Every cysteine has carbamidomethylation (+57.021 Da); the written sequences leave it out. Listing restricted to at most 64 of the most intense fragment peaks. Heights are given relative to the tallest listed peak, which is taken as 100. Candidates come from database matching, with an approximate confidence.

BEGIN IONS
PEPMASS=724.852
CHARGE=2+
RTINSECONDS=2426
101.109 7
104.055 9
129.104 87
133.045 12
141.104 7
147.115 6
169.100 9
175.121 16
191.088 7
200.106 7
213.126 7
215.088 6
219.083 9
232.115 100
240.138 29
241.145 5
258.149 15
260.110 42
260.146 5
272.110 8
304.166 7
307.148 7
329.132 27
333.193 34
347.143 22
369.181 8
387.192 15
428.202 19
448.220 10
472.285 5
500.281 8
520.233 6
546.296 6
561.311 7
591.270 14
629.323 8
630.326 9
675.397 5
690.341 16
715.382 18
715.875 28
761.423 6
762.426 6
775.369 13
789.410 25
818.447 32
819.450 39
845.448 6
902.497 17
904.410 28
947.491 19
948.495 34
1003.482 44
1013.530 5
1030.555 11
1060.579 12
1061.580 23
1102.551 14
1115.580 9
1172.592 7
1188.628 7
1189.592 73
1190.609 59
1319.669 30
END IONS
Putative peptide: CVSVVENDLEER - 90%
Mods: only the fixed ones | Molecular formula: C58H97N17O24S | Theoretical neutral mass: 1447.6613 Da | Share of listed intensity explained: 35% | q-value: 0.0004 | Neutral mass: 1447.689 Da
Fragment annotation: 232.115 [a2] | 1189.592 [y10] | 1003.482 [y8] | 260.110 [b2] | 904.410 [y7] | 329.132 [b3-H2O] | 347.143 [b3] | 428.202 [b4-H2O] | 175.121 [y1] | 1102.551 [y9] | 775.369 [y6] | 133.045 [a1] | 304.166 [y2] | 546.296 [y4]
Likely also present: KEELEGSLLDASR, 2+, precursor 723.89. Ions: 258.149 [b2] | 333.193 [y3] | 387.192 [b3] | 448.220 [y4] | 500.281 [b4] | 561.311 [y5] | 629.323 [b5] | 761.423 [y7] | 818.447 [y8] | 947.491 [y9] | 1060.579 [y10]

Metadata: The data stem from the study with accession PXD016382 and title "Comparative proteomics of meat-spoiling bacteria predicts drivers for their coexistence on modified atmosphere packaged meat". Conditions of this sample: material: bacterial cells; medium: meat simulation medium; time: exponential growth phase. The enzyme used for digestion was trypsin. Instrument: Q Exactive HF-X, HCD.